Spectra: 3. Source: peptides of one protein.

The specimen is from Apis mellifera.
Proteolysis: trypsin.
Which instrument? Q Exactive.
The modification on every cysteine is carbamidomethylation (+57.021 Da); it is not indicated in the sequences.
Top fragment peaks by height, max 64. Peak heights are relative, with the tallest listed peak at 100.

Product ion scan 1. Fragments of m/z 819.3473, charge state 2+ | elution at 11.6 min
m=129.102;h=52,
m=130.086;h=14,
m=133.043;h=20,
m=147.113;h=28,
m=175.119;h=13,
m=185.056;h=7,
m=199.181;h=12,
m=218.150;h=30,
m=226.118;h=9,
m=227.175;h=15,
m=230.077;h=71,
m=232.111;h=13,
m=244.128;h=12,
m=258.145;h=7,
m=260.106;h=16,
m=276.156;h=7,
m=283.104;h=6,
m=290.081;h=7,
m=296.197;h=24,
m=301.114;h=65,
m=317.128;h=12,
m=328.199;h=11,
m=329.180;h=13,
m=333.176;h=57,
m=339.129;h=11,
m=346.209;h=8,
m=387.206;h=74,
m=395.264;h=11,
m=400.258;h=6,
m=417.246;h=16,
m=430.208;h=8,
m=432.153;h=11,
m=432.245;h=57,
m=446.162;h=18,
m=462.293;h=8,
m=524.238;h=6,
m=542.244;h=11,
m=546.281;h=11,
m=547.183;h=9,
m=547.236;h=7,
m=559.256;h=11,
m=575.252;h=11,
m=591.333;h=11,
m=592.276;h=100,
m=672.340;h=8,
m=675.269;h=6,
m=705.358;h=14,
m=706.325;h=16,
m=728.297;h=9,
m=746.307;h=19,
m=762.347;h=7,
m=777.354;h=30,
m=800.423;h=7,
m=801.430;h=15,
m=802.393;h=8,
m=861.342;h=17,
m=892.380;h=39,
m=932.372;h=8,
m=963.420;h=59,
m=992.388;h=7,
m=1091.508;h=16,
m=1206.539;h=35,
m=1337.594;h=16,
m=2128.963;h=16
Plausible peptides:
- DNAMDKADACEAQAK [0.99]
Annotation:
y1-H2O	129.102
y1-NH3	130.086
C(cam) immonium	133.043
y1	147.113
y2	218.150
b2	230.077
internal DK	244.128
b3-H2O	283.104
internal CE	290.081
b3	301.114
internal NAM	317.128
y3-H2O	328.199
y3-NH3	329.180
y3	346.209
y4	417.246
b4	432.153
y5	546.281
b5	547.183
b6	675.269
y6	706.325
b7-H2O	728.297
b7	746.307
y7	777.354
b8	861.342
y8	892.380
b9	932.372
y9	963.420
y10	1091.508
y11	1206.539
y12	1337.594

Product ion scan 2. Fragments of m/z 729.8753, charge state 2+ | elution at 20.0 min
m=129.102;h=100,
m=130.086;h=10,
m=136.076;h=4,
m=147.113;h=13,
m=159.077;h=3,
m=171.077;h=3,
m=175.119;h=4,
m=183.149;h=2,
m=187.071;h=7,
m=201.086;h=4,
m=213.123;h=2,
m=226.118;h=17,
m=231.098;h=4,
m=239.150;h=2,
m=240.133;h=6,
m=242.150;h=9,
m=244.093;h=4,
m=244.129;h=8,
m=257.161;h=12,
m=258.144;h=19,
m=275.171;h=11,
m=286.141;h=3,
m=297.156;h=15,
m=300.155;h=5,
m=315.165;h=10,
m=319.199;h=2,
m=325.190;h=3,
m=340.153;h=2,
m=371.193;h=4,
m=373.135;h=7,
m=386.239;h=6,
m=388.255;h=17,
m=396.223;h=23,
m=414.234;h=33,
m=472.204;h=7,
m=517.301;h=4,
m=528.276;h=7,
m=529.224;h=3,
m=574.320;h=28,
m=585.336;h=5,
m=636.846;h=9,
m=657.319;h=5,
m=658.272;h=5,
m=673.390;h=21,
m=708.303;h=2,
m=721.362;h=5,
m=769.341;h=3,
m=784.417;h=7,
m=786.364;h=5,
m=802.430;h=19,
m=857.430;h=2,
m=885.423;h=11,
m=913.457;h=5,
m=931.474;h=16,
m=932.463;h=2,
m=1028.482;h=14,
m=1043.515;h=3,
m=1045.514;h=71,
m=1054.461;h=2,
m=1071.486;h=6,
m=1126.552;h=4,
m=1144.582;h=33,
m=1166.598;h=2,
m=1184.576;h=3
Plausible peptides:
- ADKVNEEVGELQK [0.99]
Annotation:
y1-H2O	129.102
y1-NH3	130.086
y1	147.113
a2	159.077
b2	187.071
internal LQ	242.150
internal NE	244.093
internal DK	244.129
y2-H2O	257.161
y2-NH3	258.144
y2	275.171
internal EVG	286.141
b3-H2O	297.156
internal GEL	300.155
b3	315.165
internal ELQ	371.193
internal NEE	373.135
a4	386.239
y3	388.255
b4-H2O	396.223
b4	414.234
internal VNEE	472.204
y4	517.301
b5	528.276
y5	574.320
y11^2	636.846
b6	657.319
y6	673.390
prec-NH3^2	721.362
b7-NH3	769.341
y7-H2O	784.417
b7	786.364
y7	802.430
a8	857.430
b8	885.423
y8-H2O	913.457
y8	931.474
y9-NH3	1028.482
y9	1045.514
b10-NH3	1054.461
b10	1071.486
y10	1144.582
b11	1184.576

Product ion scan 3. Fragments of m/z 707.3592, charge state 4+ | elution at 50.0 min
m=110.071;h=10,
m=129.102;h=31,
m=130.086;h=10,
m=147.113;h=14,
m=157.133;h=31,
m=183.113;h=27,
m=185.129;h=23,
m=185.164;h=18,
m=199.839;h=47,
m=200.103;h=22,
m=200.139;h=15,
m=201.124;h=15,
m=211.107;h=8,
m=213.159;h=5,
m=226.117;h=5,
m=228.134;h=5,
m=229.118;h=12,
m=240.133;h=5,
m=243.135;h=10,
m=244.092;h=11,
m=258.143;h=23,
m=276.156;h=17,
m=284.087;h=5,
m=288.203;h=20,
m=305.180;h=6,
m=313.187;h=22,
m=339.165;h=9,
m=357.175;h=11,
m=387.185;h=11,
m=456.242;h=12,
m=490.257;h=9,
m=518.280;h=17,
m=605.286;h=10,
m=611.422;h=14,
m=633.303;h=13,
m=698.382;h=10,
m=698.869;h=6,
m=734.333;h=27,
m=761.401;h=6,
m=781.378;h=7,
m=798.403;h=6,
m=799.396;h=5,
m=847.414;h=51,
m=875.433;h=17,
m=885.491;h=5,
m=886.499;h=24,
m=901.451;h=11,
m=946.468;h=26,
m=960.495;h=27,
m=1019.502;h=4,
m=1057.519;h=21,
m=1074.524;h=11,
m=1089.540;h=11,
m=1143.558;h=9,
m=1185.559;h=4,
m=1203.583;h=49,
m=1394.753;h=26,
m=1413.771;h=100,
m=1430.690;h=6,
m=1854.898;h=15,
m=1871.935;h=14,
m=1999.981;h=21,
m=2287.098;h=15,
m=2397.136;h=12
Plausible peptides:
- LAQVEGDLEANKQNLEQANKDLEEK [0.99]
Annotation:
y1-H2O	129.102
y1-NH3	130.086
y1	147.113
a2	157.133
b2	185.129
y2-H2O	258.143
y2	276.156
b3	313.187
internal QVE-H2O	339.165
internal QVE	357.175
y3-H2O	387.185
y4	518.280
y5	633.303
b13^2	698.869
y6	761.401
y7	875.433
y8	946.468
y9-NH3	1057.519
y9	1074.524
y20^2	1143.558
y10-H2O	1185.559
y10	1203.583
y12	1430.690
y16-NH3	1854.898
y16	1871.935
y21-H2O	2397.136

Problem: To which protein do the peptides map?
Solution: Tropomyosin-1 (408414, A0A7M7GLV1).

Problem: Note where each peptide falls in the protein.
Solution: DNAMDKADACEAQAK (16-30), ADKVNEEVGELQK (36-48), LAQVEGDLEANKQNLEQANKDLEEK (50-74).

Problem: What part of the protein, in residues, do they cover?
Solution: Coverage by residue: 53 of 284 (19%).